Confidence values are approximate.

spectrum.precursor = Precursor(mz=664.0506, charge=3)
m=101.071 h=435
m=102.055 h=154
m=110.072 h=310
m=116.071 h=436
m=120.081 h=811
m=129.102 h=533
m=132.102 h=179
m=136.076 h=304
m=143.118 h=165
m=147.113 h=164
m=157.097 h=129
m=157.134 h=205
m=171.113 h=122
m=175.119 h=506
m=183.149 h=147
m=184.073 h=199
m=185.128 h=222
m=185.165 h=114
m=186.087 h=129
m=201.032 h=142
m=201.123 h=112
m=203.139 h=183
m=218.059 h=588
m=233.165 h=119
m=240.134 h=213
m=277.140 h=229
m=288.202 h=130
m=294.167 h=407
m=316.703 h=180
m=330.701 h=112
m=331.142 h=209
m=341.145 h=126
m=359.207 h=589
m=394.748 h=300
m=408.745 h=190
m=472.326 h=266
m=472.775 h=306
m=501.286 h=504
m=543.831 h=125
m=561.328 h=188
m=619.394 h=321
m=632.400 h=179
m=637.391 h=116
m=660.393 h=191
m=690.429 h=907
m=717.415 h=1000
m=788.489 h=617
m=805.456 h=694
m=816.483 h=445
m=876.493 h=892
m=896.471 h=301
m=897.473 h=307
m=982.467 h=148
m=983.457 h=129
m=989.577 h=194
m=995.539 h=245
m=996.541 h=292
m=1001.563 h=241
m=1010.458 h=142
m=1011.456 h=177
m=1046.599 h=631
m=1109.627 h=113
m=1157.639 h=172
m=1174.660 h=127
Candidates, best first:
1. HRPIGVGVQGLADAFLALR - confident, 99%
Mods: none
Formula: C90H148N28O23
Error: +1.4 ppm
Cleavages seen: 14 of 18
Organism: Neurospora crassa
Marked peaks: 175.119 y1 | 288.202 y2 | 472.326 y4 | 619.394 y5 | 690.429 y6 | 805.456 y7 | 876.493 y8 | 989.577 y9 | 1046.599 y10 | 1174.660 y11 | 294.167 b2 | 561.328 b5 | 660.393 b6 | 330.701 b6++ | 717.415 b7 | 359.207 b7++ | 816.483 b8 | 408.745 b8++ | 472.775 b9++ | 1001.563 b10 | 501.286 b10++ | 1157.639 y11-NH3 | 277.140 b2-NH3 | 632.400 a6 | 788.489 a8 | 129.102 int GV-CO | 143.118 int IG-CO | 157.097 int GV | 157.134 int LA-CO | 171.113 int IG | 185.128 int LA | 186.087 int QG | 101.071 immonium Q | 110.072 immonium H | 120.081 immonium F

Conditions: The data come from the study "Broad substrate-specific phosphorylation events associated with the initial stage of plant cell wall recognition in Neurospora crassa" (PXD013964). The sample was taken from Neurospora crassa. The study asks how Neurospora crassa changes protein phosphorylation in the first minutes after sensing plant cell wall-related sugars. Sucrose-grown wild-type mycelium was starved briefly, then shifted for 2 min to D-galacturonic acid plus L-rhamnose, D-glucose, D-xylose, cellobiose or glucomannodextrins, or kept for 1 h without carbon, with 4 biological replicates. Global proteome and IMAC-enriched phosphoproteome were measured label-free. The sample: strain: FGSC 2489; genotype: wild type; medium: Vogel's salts, pre-grown on 2% sucrose; treatment: glucomannodextrins; dose: 2 mM; time: 2 minute. The protein sample was treated with trypsin for digestion. These spectra were measured on Q Exactive.